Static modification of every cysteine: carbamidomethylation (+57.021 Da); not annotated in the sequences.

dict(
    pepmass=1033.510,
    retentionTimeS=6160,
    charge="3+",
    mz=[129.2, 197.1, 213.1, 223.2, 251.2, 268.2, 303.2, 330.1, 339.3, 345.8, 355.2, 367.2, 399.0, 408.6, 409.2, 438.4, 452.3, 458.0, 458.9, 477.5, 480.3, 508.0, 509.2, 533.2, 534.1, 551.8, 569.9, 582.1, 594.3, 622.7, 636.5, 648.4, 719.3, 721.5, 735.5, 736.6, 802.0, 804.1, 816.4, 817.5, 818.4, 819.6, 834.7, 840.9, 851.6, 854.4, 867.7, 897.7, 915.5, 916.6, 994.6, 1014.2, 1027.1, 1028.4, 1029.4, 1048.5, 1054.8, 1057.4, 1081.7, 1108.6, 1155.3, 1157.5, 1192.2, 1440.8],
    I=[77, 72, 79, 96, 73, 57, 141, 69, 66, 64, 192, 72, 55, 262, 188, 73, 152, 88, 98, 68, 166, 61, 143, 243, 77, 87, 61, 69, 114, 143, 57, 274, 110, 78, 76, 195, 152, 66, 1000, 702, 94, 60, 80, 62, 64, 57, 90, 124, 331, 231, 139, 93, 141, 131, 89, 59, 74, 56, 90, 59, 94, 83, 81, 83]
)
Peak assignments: 816.4 y8; 915.5 y9; 648.4 y6; 533.2 y5; 916.6 y9 13C; 480.3 b5; 452.3 a5; 303.2 y3; 1027.1 b20-H2O^2+; 1028.4 y10; 594.3 a7; 719.3 y7; 1029.4 y10 13C; 834.7 b9; 534.1 y5 13C; 735.5 b8; 854.4 b17^2+
Peptide candidates:
  LGIPVAAIVDTNCNPDGISYIVPAN[+0.9840]DDAGR | strong, 85%
Mods: deamidation on N25
Monoisotopic mass: 3097.5026 Da
Intensity explained: 41%
Cleavages seen: 11 of 29
Neutral mass: 3097.508 Da
Order not fixed by the main ion series: L1-V5, A6-I8, D10-G17, I18-Y20, A28-R30

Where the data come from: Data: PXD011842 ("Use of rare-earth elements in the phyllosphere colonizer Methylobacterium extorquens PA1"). The sample is from Methylorubrum extorquens PA1. Sample conditions: strain: PA1; material: bacterial cells. Digestion protease: trypsin. For these measurements the instrument was Orbitrap Fusion and fragmentation was done by HCD. MS2 resolution: low (0.5 m/z tolerance).